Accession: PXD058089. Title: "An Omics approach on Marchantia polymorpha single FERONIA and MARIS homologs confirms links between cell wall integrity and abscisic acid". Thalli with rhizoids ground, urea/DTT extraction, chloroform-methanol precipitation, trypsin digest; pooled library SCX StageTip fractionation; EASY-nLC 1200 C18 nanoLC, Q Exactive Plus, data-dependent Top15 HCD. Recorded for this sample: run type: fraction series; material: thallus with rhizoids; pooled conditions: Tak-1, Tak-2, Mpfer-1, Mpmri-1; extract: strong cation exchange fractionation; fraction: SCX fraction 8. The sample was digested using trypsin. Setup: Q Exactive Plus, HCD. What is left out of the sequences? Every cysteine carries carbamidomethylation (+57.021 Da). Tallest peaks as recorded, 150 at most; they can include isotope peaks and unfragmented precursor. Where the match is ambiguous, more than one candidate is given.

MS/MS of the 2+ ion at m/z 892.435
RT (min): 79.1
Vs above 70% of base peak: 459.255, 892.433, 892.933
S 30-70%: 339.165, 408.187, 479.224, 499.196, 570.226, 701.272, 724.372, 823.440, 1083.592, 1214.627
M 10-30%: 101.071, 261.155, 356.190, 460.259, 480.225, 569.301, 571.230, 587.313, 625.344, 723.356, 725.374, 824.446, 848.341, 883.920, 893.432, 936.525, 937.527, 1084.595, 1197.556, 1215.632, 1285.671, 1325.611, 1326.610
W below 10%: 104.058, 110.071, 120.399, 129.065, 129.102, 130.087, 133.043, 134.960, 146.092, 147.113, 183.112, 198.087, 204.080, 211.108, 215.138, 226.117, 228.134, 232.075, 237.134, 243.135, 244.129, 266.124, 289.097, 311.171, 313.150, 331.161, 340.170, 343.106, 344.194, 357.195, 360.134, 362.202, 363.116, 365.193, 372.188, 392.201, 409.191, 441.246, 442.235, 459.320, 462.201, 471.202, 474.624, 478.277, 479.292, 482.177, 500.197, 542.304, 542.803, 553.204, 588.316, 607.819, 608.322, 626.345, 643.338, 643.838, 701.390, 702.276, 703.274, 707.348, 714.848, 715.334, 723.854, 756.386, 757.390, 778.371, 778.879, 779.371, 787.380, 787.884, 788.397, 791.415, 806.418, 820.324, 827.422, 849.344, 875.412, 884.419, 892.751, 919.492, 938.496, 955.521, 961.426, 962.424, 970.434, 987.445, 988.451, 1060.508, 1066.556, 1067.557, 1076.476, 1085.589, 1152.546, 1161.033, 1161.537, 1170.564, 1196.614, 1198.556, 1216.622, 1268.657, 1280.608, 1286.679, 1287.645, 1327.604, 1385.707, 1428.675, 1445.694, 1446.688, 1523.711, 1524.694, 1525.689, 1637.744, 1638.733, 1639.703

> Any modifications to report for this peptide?
Yes: cyclisation to pyroglutamate on the N-terminus.

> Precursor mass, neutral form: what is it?
By the relation M = (m/z − 1.00728) × 2, M is 1782.855 Da.

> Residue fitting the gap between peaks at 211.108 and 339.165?
gap=128.057; residue=glutamine (Q); residue mass=128.059

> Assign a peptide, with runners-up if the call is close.
(pyro)-QVQCAMFIVHQPTNK
Estimated probability: 99%
Close rivals: none close

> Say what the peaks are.
m/z 101.071: immonium Q
m/z 110.071: immonium H
m/z 129.102: y1-H2O+
m/z 130.087: y1-NH3+
m/z 133.043: immonium C(cam)
m/z 147.113: y1+
m/z 183.112: a2+
m/z 204.080: internal CA-CO
m/z 211.108: b2+
m/z 226.117: internal QP
m/z 228.134: internal VQ
m/z 232.075: internal CA
m/z 237.134: internal VH
m/z 244.129: y2-NH3+
m/z 261.155: y2+
m/z 266.124: internal HQ
m/z 289.097: internal QC
m/z 311.171: a3+
m/z 313.150: internal PTN
m/z 339.165: b3+
m/z 340.170: b3+ isotope
m/z 344.194: y3-H2O+
m/z 360.134: internal QCA
m/z 362.202: y3+
m/z 363.116: internal CAM
m/z 365.193: internal VHQ
m/z 392.201: internal MFI
m/z 441.246: y4-H2O+
m/z 459.255: y4+
m/z 460.259: y4+ isotope
m/z 471.202: a4+
m/z 478.277: internal IVHQ
m/z 499.196: b4+
m/z 500.197: b4+ isotope
m/z 542.304: y9++
m/z 542.803: y9++ isotope
m/z 553.204: b5-NH3+
m/z 569.301: y5-H2O+
m/z 587.313: y5+
m/z 588.316: y5+ isotope
m/z 607.819: y10++
m/z 608.322: y10++ isotope
m/z 643.338: y11++
m/z 643.838: y11++ isotope
m/z 701.272: b6+
m/z 702.276: b6+ isotope
m/z 703.274: b6+ 2nd isotope
m/z 707.348: y6-NH3+
m/z 723.356: y12++
m/z 723.854: y12++ isotope
m/z 724.372: y6+
m/z 725.374: y6+ isotope
m/z 778.371: y13-H2O++
m/z 787.380: y13++
m/z 787.884: y13++ isotope
m/z 806.418: y7-NH3+
m/z 823.440: y7+
m/z 824.446: y7+ isotope
m/z 848.341: b7+
m/z 849.344: b7+ isotope
m/z 883.920: precursor-NH3++
m/z 884.419: precursor-NH3++ isotope
m/z 892.433: precursor++
m/z 892.933: precursor++ isotope
m/z 893.432: precursor++ 2nd isotope
m/z 919.492: y8-NH3+
m/z 936.525: y8+
m/z 937.527: y8+ isotope
m/z 961.426: b8+
m/z 962.424: b8+ isotope
m/z 1066.556: y9-NH3+
m/z 1067.557: y9-NH3+ isotope
m/z 1083.592: y9+
m/z 1084.595: y9+ isotope
m/z 1196.614: y10-H2O+
m/z 1197.556: b10+
m/z 1198.556: b10+ isotope
m/z 1214.627: y10+
m/z 1215.632: y10+ isotope
m/z 1285.671: y11+
m/z 1286.679: y11+ isotope
m/z 1325.611: b11+
m/z 1326.610: b11+ isotope
m/z 1327.604: b11+ 2nd isotope
m/z 1428.675: y12-NH3+
m/z 1445.694: y12+
m/z 1446.688: y12+ isotope
m/z 1523.711: b13+
m/z 1637.744: b14+